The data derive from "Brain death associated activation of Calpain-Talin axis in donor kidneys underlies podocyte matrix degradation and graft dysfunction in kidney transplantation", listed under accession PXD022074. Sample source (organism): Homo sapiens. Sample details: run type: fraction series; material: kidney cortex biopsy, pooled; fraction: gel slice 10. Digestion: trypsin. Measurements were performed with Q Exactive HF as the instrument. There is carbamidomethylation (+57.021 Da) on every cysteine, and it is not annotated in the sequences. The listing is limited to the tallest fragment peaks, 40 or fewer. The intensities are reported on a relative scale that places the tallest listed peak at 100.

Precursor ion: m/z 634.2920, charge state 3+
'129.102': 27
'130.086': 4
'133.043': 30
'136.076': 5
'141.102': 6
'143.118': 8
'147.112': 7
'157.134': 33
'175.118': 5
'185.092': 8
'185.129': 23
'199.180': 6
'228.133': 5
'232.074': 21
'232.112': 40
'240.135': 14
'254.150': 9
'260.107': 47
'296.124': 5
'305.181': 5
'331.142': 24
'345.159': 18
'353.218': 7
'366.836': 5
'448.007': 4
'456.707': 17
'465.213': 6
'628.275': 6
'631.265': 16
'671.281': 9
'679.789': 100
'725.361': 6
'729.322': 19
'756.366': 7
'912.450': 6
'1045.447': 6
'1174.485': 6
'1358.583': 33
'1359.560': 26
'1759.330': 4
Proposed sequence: IACVVPSECEKYCGTK
Confidence in the match: 0.99
Modifications: only the fixed ones
Elemental formula: C79H129N21O27S3
Matched intensity: 79%
Bonds covered: 12 of 15
Source protein: Sodium/glucose cotransporter 1 (SLC5A1, P13866)
Species: Homo sapiens
Measured neutral mass: 1899.854 Da
Order not fixed by the main ion series: I1-A2, C9-E10, G14-T15
Peak assignments: y1 at 147.112, y3 at 305.181, y4 at 465.213, y5 at 628.275, y6 at 756.366, y8 at 1045.447, y9 at 1174.485, y10^2 at 631.265, y11 at 1358.583, y11^2 at 679.789, y12^2 at 729.322, b2 at 185.129, b3 at 345.159, y1-H2O at 129.102, y1-NH3 at 130.086, y11-NH3^2 at 671.281, a2 at 157.134, PS internal at 185.092, AC internal at 232.074, CV-CO internal at 232.112, CV internal at 260.107, ACV internal at 331.142, imm. C(cam) at 133.043, imm. Y at 136.076